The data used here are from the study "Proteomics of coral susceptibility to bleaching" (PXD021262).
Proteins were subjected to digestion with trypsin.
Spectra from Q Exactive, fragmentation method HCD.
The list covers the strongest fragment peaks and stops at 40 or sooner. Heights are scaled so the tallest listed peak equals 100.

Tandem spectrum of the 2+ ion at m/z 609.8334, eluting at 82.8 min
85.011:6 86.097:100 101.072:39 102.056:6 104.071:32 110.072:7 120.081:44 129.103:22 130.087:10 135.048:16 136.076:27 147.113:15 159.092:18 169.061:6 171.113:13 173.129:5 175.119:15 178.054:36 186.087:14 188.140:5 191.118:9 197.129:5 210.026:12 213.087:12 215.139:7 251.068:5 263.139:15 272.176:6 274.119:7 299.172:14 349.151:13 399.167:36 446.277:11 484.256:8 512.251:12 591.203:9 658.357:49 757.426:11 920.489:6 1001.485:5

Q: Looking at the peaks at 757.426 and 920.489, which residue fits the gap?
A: The spacing comes out at 163.063. That corresponds to tyrosine (Y), residue mass 163.063.

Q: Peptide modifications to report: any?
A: No, none to report.

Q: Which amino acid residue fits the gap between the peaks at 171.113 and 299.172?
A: For a gap of 128.059, the match is glutamine (Q), with residue mass 128.059.

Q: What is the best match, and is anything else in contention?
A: IGQYVPDWIK
Conf.: 99%

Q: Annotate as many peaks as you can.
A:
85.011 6 ?
86.097 100 immonium L/I
101.072 39 immonium Q
102.056 6 ?
104.071 32 ?
110.072 7 ?
120.081 44 ?
129.103 22 y1-H2O+
130.087 10 y1-NH3+
135.048 16 ?
136.076 27 immonium Y
147.113 15 y1+
159.092 18 immonium W
169.061 6 ?
171.113 13 b2+
173.129 5 ?
175.119 15 ?
178.054 36 ?
186.087 14 ?
188.140 5 ?
191.118 9 ?
197.129 5 ?
210.026 12 ?
213.087 12 ?
215.139 7 ?
251.068 5 ?
263.139 15 ?
272.176 6 ?
274.119 7 ?
299.172 14 b3+
349.151 13 internal GQY
399.167 36 internal PDW
446.277 11 y3+
484.256 8 ?
512.251 12 internal PDWI
591.203 9 ?
658.357 49 b6+
757.426 11 y6+
920.489 6 y7+
1001.485 5 ?

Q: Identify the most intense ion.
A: The peak at m/z 86.097 is the ion immonium L/I, which here means the immonium ion of leucine or isoleucine.

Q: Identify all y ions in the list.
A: y1, y3, y6 and y7.